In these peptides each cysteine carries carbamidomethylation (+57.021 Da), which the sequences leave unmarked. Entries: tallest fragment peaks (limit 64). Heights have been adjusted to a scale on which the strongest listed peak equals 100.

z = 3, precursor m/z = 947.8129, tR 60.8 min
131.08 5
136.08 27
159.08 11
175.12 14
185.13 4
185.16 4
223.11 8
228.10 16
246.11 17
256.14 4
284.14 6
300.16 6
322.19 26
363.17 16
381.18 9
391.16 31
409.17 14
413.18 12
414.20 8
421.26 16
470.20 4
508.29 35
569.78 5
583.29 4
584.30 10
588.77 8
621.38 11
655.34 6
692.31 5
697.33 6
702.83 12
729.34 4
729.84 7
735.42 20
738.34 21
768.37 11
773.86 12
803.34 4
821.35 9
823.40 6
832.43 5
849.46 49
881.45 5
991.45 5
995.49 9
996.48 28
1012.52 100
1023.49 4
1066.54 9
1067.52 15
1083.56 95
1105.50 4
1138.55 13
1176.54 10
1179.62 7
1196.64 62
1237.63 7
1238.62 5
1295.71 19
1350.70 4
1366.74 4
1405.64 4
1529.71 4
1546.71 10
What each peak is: 1012.52 is y8; 1083.56 is y9; 1196.64 is y10; 849.46 is y7; 508.29 is y4; 391.16 is b4-H2O; 136.08 is imm(Y); 322.19 is y2; 735.42 is y6; 1295.71 is y11; 246.11 is b3; 228.10 is b3-H2O; 421.26 is y3; 175.12 is y1; 409.17 is b4; 413.18 is internal PWE; 159.08 is b2; 621.38 is y5; 1546.71 is b15; 1176.54 is b11; 821.35 is b7; 1066.54 is y9-NH3; 995.49 is y8-NH3; 381.18 is a4; 414.20 is internal EGLN; 1179.62 is y10-NH3; 284.14 is internal PW; 300.16 is internal EGL; 697.33 is internal PWEGLN; 131.08 is a2; 832.43 is y7-NH3; 991.45 is b9; 1105.50 is b10; 583.29 is internal PWEGL; 1366.74 is y12; 803.34 is b7-H2O; 185.13 is internal AL; 256.14 is internal PW-CO; 470.20 is internal PWEG
Proposed peptides:
  SASYPWEGLNALDAAVLAYNNLSVFR	0.99
PTMs: none | Theoretical neutral mass: 2840.4133 Da | Error: +1.2 ppm | Bond coverage: 19 of 25 | Protein: Xaa-Arg dipeptidase (PM20D2, Q8IYS1) | Location: 217-242 | Observed mass: 2840.417 Da

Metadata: Sample: Homo sapiens. Note that fragmentation was by HCD.